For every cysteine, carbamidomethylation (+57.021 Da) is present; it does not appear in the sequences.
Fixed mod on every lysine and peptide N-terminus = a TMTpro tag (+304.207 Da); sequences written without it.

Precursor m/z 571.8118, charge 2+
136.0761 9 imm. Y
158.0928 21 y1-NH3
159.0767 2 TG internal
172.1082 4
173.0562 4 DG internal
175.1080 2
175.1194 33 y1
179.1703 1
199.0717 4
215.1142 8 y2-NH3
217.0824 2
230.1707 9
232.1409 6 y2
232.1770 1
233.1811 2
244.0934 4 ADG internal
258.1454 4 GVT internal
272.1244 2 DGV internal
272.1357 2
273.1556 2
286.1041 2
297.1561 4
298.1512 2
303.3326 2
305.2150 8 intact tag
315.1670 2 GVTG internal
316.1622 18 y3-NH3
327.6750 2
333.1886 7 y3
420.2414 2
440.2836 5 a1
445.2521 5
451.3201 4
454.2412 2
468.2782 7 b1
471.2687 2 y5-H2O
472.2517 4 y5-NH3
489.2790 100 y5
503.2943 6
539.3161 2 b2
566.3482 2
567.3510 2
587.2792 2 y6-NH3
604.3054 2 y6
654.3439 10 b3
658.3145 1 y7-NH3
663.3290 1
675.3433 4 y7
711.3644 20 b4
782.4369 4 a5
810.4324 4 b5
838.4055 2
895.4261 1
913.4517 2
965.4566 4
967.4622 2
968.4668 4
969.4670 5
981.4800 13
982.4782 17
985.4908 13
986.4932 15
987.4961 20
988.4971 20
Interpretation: YADGVTGR (prob. 99%)
Mods: only the fixed ones; Precursor error: +3.3 ppm; Share of listed intensity explained: 62%; Backbone bonds with an ion: 7 of 7; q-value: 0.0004; Protein match: Glutamate receptor ionotropic, NMDA 1 (Grin1, P35439); Protein positions: 330-337; Organism: Rattus norvegicus; Order not fixed by the main ion series: none

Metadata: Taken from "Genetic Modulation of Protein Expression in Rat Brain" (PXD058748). organism=Rattus norvegicus. For digestion, trypsin was used. Measured on Orbitrap Fusion (HCD).